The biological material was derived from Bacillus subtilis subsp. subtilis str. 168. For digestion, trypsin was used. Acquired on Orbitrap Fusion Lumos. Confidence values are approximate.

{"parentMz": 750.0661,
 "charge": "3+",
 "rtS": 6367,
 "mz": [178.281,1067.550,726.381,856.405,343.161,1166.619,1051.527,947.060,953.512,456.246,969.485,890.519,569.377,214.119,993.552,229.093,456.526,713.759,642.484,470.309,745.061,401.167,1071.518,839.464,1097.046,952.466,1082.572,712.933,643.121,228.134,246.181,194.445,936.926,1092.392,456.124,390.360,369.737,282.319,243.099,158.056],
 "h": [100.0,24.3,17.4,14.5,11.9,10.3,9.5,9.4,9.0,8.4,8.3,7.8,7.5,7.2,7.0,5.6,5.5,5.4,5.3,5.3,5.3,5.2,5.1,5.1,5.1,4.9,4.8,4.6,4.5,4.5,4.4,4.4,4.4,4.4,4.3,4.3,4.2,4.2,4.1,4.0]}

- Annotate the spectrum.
  246.181 (y2); 726.381 (y6); 839.464 (y7); 953.512 (y8); 1067.550 (y9); 1166.619 (y10); 214.119 (b2); 343.161 (b3); 456.246 (b4); 856.405 (b8); 969.485 (b9); 1082.572 (b10); 952.466 (b9-NH3); 401.167 (int. GDID)

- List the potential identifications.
  VNEIGDIDILVNNLGFFEVK [99%]